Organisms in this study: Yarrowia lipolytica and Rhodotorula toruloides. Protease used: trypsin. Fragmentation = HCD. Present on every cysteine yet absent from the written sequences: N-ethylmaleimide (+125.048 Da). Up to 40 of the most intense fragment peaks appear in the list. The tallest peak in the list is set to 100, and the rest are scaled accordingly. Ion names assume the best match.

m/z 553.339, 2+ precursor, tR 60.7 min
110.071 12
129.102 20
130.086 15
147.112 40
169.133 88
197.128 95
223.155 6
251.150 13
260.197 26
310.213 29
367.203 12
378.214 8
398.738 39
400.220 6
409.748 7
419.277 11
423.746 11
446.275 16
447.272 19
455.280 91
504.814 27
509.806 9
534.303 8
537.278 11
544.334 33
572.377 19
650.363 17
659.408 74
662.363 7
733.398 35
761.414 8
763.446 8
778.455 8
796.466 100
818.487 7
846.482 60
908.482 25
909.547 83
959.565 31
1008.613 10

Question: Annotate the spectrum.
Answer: 147.112 y1; 260.197 y2; 572.377 y6; 659.408 y7; 796.466 y8; 398.738 y8++; 909.547 y9; 455.280 y9++; 1008.613 y10; 504.814 y10++; 197.128 b2; 310.213 b3; 447.272 b4; 534.303 b5; 662.363 b7; 733.398 b8; 367.203 b8++; 846.482 b9; 423.746 b9++; 959.565 b10; 129.102 y1-H2O; 130.086 y1-NH3; 778.455 y8-H2O; 446.275 y9-H2O++; 169.133 a2; 419.277 a4; 818.487 a9; 544.334 precursor-H2O++; 223.155 internal-LH-CO; 251.150 internal-LH; 110.071 imm H

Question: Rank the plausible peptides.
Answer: PVLHSGAALLK (high)

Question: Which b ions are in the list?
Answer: b2, b3, b4, b5, b7, b8, b9 and b10.

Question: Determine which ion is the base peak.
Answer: At m/z 796.466: y8, corresponding to the last 8 residues (HSGAALLK), charge 1+.

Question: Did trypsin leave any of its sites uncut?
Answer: No, none.

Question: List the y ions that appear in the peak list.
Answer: y1, y2, y6, y7, y8, y9 and y10.